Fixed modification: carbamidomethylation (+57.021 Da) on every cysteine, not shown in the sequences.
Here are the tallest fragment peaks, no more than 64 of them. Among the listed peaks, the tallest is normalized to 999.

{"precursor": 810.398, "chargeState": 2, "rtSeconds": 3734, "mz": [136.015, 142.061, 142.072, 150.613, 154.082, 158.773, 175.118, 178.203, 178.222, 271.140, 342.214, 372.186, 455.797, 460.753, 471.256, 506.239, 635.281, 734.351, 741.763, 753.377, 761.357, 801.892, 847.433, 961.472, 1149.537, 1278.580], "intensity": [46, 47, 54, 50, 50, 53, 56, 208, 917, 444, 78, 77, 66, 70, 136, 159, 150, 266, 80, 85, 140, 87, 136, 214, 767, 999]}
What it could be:
  VK(+114.04)EGMNIVEAMER | confident, 99%
Elemental formula: C66H114N20O23S2; Share of listed intensity explained: 56%; Protein's organism: Homo sapiens; Order not fixed by the main ion series: V1-K2, G4-M5, A10-E12
What each peak is: y1+ (175.118) | b2+ (342.214) | int. K(+114.04)E (372.186) | b3+ (471.256) | y4+ (506.239) | y5+ (635.281) | y6+ (734.351) | y7+ (847.433) | y8+ (961.472) | y10+ (1149.537) | y11+ (1278.580)

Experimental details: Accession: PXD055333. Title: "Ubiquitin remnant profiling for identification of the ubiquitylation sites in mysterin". The sample comes from Homo sapiens. Sample conditions: strain: HEK293T; material: cells; genotype: mysterin ATPase mutant (K2426A/K2775A) overexpression; extract: K-ε-GG ubiquitin remnant peptide enrichment. Digestion was done with trypsin. The instrument was Orbitrap Fusion Lumos, and the fragmentation method was HCD.